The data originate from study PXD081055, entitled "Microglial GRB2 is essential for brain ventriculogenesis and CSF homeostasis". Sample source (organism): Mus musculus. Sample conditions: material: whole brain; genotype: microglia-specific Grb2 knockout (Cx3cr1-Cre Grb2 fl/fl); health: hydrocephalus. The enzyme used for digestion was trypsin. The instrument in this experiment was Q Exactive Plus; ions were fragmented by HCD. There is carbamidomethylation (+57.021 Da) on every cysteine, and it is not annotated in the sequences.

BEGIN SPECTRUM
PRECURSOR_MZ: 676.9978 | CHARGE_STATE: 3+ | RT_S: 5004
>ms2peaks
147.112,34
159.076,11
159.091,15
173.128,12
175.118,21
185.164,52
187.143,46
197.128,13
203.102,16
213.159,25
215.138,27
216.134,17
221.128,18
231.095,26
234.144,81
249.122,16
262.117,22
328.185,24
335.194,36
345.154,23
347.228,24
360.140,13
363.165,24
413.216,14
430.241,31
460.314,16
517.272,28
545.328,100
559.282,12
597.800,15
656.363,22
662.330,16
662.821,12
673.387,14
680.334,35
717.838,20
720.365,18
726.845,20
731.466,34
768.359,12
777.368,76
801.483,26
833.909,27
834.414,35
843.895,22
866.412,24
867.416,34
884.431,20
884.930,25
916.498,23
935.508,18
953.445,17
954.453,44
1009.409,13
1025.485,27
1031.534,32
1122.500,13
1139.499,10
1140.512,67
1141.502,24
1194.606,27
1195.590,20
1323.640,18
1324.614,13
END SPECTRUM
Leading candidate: GGFTLTEEYDDKQPLTSK
Confidence: confident, 99%
Other candidates: none in contention
Chemical formula: C89H137N21O33; Calculated monoisotopic mass: 2027.9688 Da; Intensity explained: 55%; Bond coverage: 13 of 17; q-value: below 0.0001; Protein: J domain-containing protein (Slc8a1, Q8BXB3); Residues: 528-545; Taxon: Mus musculus; Neutral mass: 2027.972 Da
Identified fragments: y5 545.328 | y2 234.144 | y13++ 777.368 | int(TL-CO) 187.143 | y3 335.194 | y14++ 13C 834.414 | y1 147.112 | y9 1031.534 | y10 1194.606 | int(TL) 215.138 | y14++ 833.909 | int(TE) 231.095 | y7 801.483 | y15++ 13C 884.930 | b4 363.165 | b4-H2O 345.154 | b3 262.117 | y6-NH3 656.363 | y12++ 726.845 | y12-H2O++ 717.838 | y15++ 884.431 | int(FT-CO) 221.128 | y11 1323.640 | y2-H2O 216.134 | int(FT) 249.122 | int(TE-CO) 203.102 | y10++ 597.800 | y6 673.387 | int(TEE) 360.140 | int(TL-H2O) 197.128 | b6-H2O 559.282 | y13-H2O++ 768.359
Another precursor seems to contribute: VLDASWYSPGTR, 2+, precursor 676.34. Ions: y1 175.118 | b2 213.159 | b3 328.185 | y4 430.241 | y5 517.272 | y6 680.334 | y7 866.412 | y8 953.445